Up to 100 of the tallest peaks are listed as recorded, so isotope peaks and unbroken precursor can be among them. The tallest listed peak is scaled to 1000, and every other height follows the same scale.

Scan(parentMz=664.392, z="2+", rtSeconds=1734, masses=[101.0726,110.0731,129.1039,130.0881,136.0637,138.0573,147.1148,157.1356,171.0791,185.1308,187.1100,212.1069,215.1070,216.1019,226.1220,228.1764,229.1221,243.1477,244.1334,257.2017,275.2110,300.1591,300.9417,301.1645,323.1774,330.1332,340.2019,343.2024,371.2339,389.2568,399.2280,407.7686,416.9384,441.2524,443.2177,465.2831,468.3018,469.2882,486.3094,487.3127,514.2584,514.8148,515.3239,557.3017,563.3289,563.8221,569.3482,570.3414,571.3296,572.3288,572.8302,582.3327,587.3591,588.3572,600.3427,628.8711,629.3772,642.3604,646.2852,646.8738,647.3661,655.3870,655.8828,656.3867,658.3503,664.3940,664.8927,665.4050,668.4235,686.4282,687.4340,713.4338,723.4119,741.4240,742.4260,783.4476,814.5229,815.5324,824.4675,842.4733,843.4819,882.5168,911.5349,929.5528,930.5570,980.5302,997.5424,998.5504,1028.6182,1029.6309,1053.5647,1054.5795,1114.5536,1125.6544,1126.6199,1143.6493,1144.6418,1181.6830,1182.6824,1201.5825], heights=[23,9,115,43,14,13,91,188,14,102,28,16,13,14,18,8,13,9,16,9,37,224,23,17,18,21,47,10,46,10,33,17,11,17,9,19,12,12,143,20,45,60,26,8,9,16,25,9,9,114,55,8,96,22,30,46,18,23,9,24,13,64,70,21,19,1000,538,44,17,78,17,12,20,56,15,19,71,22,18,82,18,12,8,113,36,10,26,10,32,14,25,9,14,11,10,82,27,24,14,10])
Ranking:
#1 ALDVDKVTPNKK (almost certain, 99%)
Elemental formula: C58H102N16O19 | Theoretical neutral mass: 1326.7507 Da | Share of listed intensity explained: 87% | Neutral mass: 1326.769 Da
Peak annotations: prec 2+ (664.3940), prec 2+ M+1 (664.8927), b3 (300.1591), a2 (157.1356), y4 (486.3094), y1-H2O (129.1039), y10 2+ (572.3288), y8 (929.5528), b2 (185.1308), y5 (587.3591), y1 (147.1148), b8 (842.4733), y10 (1143.6493), y6 (686.4282), y7 (814.5229), prec-NH3 2+ (655.8828), prec-H2O 2+ (655.3870), y9 2+ (514.8148), b7 (741.4240), y10 2+ M+1 (572.8302), PNK internal (340.2019), a4 (371.2339), y11 2+ (628.8711), b5 (514.2584), y1-NH3 (130.0881), y2 (275.2110), y8 M+1 (930.5570), b4 (399.2280), y9 (1028.6182), DV-CO internal (187.1100), b10 (1053.5647), y5-H2O (569.3482), y5 M+1 (588.3572), y7 M+1 (815.5324), DVD internal (330.1332), prec-NH3 2+ M+1 (656.3867), b7-H2O (723.4119), y4 M+1 (487.3127), y8 2+ (465.2831), b8 M+1 (843.4819), y11 2+ M+1 (629.3772), b8-H2O (824.4675), y7 2+ (407.7686), y6 M+1 (687.4340), TPNK internal (441.2524), b3 M+1 (301.1645), y6-H2O (668.4235), PN internal (212.1069), DK internal (244.1334), b7 M+1 (742.4260), DV internal (215.1070), LD internal (229.1221), y4-H2O (468.3018), VDK internal (343.2024), y3 (389.2568), y10-NH3 (1126.6199), LDVD internal (443.2177), NK internal (243.1477), y10-H2O 2+ (563.3289), y2-H2O (257.2017), y8-H2O (911.5349), b11-H2O 2+ (582.3327)

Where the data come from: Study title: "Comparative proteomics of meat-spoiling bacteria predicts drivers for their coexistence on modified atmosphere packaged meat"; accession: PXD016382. Recorded for this sample: material: bacterial cells; medium: meat simulation medium; time: exponential growth phase. The protein sample was treated with trypsin for digestion. The peptide ions were fragmented by HCD; the mass spectrometer was Q Exactive HF-X.